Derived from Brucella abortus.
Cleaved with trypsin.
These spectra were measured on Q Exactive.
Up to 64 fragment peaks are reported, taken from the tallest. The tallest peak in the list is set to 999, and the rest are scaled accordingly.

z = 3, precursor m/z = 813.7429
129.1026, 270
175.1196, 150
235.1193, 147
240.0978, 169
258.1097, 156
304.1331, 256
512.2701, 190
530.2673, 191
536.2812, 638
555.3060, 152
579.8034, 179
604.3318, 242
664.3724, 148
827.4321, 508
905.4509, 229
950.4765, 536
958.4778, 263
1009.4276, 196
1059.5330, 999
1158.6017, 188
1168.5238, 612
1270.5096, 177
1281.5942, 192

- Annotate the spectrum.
  1059.5330 = y8 | 536.2812 = y4 | 1168.5238 = b11 | 950.4765 = y16^2 | 827.4321 = y6 | 958.4778 = y7 | 304.1331 = b3 | 1281.5942 = b12 | 530.2673 = y8^2 | 1158.6017 = y9 | 579.8034 = y9^2 | 175.1196 = y1 | 664.3724 = y5 | 235.1193 = internal-HP

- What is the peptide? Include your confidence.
  TMAVHPTATEELVTMYKPTYR
Posterior probability: 0.99

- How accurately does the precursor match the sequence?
  Calc. m/z 813.7397, error +3.9 ppm.